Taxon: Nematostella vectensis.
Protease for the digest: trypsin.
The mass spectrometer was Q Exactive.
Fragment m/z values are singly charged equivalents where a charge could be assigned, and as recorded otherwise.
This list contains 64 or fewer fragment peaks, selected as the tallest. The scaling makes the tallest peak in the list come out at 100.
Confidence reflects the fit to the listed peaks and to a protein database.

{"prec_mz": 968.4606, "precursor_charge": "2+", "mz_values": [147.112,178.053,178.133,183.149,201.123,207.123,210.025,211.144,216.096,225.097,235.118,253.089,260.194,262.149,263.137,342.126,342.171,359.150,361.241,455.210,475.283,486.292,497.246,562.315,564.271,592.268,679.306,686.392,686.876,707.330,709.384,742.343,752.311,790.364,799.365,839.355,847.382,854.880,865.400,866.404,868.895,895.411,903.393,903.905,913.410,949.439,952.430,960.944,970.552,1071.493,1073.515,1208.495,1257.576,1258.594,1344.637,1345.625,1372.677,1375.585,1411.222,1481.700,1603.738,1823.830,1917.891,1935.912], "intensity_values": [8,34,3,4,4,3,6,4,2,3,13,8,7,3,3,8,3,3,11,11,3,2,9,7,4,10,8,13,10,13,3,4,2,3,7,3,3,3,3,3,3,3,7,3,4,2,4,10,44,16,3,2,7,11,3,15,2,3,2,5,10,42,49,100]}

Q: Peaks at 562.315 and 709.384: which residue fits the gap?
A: Difference 147.069, in line with phenylalanine (F) (residue mass 147.068).

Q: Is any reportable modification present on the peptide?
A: Yes, this peptide carries carbamidomethylation on C10.

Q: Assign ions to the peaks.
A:
147.112,y1
260.194,y2
361.241,y3
475.283,y4
562.315,y5
709.384,y6
1071.493,y9
1344.637,y12
1481.700,y13
211.144,b2
455.210,b4
592.268,b5
679.306,b6
865.400,b8
895.411,b16 2+
854.880,y15-NH3 2+
903.393,y16-NH3 2+
847.382,b8-H2O
183.149,a2
564.271,a5
342.126,PED internal
866.404,b8 13C

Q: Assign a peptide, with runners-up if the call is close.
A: LPEDHSSVTC(cam)TFSNTLK
P(correct): 0.99

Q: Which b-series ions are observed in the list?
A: b2, b4, b5, b6, b8 and b16.

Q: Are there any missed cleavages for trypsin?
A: No.

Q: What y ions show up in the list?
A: y1, y2, y3, y4, y5, y6, y9, y12 and y13.

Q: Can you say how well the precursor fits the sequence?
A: The error is +1.2 ppm, given a calculated m/z of 968.4595.